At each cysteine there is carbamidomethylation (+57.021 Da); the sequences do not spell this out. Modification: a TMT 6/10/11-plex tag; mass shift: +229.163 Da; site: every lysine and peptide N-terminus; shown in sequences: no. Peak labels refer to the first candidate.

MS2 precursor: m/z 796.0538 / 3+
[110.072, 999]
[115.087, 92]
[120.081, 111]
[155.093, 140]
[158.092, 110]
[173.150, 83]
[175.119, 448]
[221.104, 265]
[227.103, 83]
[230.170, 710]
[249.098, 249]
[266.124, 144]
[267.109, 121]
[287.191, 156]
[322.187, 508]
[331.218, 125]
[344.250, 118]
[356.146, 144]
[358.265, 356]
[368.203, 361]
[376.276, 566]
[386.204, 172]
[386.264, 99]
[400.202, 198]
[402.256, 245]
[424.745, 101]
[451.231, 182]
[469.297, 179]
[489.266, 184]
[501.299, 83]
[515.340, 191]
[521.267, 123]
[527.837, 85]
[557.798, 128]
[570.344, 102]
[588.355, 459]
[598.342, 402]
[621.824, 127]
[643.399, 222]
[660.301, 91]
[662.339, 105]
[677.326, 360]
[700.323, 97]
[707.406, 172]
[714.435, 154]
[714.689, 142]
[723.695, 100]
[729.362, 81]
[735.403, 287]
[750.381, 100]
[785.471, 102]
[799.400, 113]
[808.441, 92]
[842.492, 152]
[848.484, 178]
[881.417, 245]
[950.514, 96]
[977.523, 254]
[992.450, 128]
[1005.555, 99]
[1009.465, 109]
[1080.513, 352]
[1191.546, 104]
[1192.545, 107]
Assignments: y1 175.119, y2 322.187, y3 451.231, y5 677.326, y7 881.417, y9 1080.513, b1 287.191, b2 386.264, b4 662.339, b5 799.400, b5^2+ 400.202, b7^2+ 521.267, y1-17 158.092, y5-17 660.301, y8-17 992.450, y10-17 1191.546, b3-64 469.297, b4-64 598.342, b5-64 735.403, b6-64 848.484, b7-64 977.523, a2 358.265, int(PEE) 356.146, imm(H) 110.072, imm(F) 120.081, tag ion 230.170, y10-17 isotope 1192.545
Putative IDs:
- GVM[Oxidation]EHLEHQAQGFPEEFR (very high, 99%)
Modified residues: oxidation on M3
Elemental formula: C102[13C]4H157N28[15N]O32S
Calculated mass: 2385.1375 Da
Error: +0.9 ppm
Backbone bonds with an ion: 11 of 17
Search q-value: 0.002
Source protein: Spectrin beta chain, erythrocytic (Sptb, P15508)
Organism: Mus musculus
Neutral mass: 2385.140 Da

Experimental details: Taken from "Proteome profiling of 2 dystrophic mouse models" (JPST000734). The sample originates from Mus musculus. Recorded for this sample: strain: C57BL/6 background; material: tibialis anterior muscle; health: mixed: healthy and Duchenne muscular dystrophy models; multiplexed genotypes: wild type, mdx, mdx52 (3 mice each); fraction: IEF fraction 71. enzyme=trypsin. Run on Q Exactive, fragmented with HCD.